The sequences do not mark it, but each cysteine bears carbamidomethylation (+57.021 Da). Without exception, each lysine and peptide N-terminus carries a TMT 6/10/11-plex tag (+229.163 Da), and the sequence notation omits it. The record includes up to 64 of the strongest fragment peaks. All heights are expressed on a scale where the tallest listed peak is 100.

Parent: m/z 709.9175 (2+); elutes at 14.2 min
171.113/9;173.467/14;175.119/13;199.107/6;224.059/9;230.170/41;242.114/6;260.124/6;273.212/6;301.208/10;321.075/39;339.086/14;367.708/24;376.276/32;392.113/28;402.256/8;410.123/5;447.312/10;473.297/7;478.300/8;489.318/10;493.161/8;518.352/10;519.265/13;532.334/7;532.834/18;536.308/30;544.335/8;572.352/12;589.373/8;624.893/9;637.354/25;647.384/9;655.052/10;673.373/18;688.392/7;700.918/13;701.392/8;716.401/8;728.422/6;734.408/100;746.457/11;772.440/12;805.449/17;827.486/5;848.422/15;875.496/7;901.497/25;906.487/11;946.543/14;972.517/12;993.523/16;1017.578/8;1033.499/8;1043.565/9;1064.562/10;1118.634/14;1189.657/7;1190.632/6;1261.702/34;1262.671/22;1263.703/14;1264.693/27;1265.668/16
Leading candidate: ATAAEVEAAK
Conf.: 0.99
Mods: only the fixed ones | Formula: C56[13C]8H109N13[15N]2O20 | Theoretical neutral mass: 1417.8182 Da | Error: +1.6 ppm | Cleavages seen: 9 of 9 | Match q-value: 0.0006 | Precursor neutral mass: 1417.820 Da | Stretches of unproven order: none
Assignments:
* 230.170 = cleaved tag
* 273.212 = a1
* 301.208 = b1
* 376.276 = y1
* 402.256 = b2
* 447.312 = y2
* 473.297 = b3
* 518.352 = y3
* 544.335 = b4
* 647.384 = y4
* 673.373 = b5
* 700.918 = prec-H2O²⁺
* 701.392 = prec-NH3²⁺
* 746.457 = y5
* 772.440 = b6
* 875.496 = y6
* 901.497 = b7
* 946.543 = y7
* 972.517 = b8
* 1017.578 = y8
* 1043.565 = b9
* 1118.634 = y9
Probably mixed in: SSDLTDGQVIR [z=2] - y1 175.119, b3 519.265, y5 572.352, b6 848.422, b8 1033.499

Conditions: Source species: Chlamydomonas reinhardtii. Recorded for this sample: material: extracellular vesicles from culture medium. The sample was digested using trypsin. Mass spectrometer: Orbitrap Fusion. Fragmentation method: HCD.